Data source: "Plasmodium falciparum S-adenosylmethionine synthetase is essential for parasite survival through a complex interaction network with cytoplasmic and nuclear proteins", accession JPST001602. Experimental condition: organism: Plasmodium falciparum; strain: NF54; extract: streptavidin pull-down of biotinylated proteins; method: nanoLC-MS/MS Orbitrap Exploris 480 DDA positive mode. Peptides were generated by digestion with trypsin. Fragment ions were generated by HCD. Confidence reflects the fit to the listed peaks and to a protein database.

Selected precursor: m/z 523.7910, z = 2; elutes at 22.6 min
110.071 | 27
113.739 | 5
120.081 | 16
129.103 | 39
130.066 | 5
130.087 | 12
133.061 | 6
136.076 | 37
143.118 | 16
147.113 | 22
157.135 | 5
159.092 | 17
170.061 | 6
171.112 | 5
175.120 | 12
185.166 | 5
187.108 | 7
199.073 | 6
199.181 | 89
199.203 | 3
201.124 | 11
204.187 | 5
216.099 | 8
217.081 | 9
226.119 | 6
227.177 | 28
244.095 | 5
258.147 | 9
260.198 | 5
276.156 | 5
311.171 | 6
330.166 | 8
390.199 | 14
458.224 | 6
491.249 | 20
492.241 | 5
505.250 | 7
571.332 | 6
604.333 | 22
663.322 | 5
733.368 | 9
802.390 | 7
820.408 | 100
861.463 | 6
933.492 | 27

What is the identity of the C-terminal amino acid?
K, lysine.

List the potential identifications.
1. ILSELTNEK - confident

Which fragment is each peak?
820.408  y7+
199.181  a2+
129.103  y1-H2O+
227.177  b2+
933.492  y8+
147.113  y1+
604.333  y5+
491.249  y4+
390.199  y3+
130.087  y1-NH3+
201.124  int(LS)
733.368  y6+
258.147  y2-H2O+
217.081  int(SE)
330.166  int(LSE)
216.099  int(TN)
802.390  y7-H2O+
199.073  int(SE-H2O)
458.224  int(ELTN)
244.095  int(NE)
276.156  y2+